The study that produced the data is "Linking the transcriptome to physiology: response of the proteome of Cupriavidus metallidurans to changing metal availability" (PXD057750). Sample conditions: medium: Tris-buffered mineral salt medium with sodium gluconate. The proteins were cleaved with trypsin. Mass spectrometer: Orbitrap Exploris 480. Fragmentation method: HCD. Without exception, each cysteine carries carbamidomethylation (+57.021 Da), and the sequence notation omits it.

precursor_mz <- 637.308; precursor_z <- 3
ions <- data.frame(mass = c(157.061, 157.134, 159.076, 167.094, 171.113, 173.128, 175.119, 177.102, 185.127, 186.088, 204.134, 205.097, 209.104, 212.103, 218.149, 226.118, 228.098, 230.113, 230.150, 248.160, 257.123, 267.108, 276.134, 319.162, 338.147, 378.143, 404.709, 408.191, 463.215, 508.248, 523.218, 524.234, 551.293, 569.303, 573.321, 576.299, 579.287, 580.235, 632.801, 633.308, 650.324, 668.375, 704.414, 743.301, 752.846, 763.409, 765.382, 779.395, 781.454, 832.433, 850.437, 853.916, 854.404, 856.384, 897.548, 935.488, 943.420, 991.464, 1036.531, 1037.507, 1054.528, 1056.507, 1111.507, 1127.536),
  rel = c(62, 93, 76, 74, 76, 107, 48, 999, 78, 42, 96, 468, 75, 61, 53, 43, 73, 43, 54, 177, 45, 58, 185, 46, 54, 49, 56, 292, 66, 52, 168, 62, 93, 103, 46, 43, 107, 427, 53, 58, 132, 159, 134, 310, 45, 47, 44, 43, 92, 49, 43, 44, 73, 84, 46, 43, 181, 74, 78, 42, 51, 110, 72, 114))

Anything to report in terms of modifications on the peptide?
Yes. Modification(s): deamidation on N14.

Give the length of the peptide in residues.
17 residues.

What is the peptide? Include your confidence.
GFALQEHALSLYGN[Deamidated]CTK
Reliability: 99%

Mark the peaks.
{"157.134": "AL-CO internal", "177.102": "a2", "185.127": "AL internal", "205.097": "b2", "209.104": "HA internal", "230.150": "y2-H2O", "248.160": "y2", "267.108": "EH internal", "276.134": "b3", "338.147": "EHA internal", "408.191": "y3", "508.248": "LQEH internal", "523.218": "y4", "580.235": "y5", "632.801": "y11(2+)", "633.308": "y11(2+) M+1", "743.301": "y6", "752.846": "y13-NH3(2+)", "854.404": "b8", "856.384": "y7", "943.420": "y8", "1036.531": "b10-H2O", "1037.507": "b10-NH3", "1054.528": "b10", "1056.507": "y9", "1127.536": "y10"}

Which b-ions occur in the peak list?
b2, b3, b8 and b10.

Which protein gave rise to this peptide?
Ferric uptake regulation protein (fur, O30330), residues 118 to 134.

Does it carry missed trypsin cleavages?
Zero missed sites.

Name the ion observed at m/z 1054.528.
At m/z 1054.528 the ion is b10, which denotes the first 10 residues (GFALQEHALS), charge 1+.